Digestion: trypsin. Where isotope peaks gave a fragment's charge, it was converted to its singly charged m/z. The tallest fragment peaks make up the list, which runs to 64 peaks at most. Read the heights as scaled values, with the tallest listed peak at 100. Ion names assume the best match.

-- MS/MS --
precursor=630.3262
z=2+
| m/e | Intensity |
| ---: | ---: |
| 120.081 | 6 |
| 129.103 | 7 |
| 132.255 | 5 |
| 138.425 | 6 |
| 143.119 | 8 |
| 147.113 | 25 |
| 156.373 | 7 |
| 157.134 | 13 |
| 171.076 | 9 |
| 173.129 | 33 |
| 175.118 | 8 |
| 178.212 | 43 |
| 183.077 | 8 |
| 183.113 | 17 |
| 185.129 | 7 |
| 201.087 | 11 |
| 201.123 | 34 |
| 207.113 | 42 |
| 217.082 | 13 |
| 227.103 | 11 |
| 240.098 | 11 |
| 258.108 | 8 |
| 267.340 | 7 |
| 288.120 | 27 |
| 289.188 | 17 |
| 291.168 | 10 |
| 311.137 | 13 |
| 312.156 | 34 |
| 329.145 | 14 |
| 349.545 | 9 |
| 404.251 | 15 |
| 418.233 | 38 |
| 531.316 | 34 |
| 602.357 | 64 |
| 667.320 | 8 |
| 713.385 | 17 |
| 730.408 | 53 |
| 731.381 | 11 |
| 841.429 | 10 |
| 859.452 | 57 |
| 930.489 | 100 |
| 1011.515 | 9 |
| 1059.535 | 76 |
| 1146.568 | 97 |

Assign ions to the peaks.
y1 at 147.113, y3 at 289.188, y4 at 418.233, y5 at 531.316, y6 at 602.357, y7 at 730.408, y8 at 859.452, y9 at 930.489, y10 at 1059.535, y11 at 1146.568, b2 at 201.123, y1-H2O at 129.103, y7-NH3 at 713.385, b2-H2O at 183.113, b3-H2O at 312.156, a2 at 173.129, internal AL-CO at 157.134, internal EA-H2O at 183.077, internal AL at 185.129, internal EA at 201.087, internal SE at 217.082, internal EQ-H2O at 240.098, internal EQ at 258.108, internal SEA at 288.120, internal AEQ-H2O at 311.137, internal AEQ at 329.145

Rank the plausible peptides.
LSEAEQALEAAK
Assignment confidence: 0.99
Alternatives: none found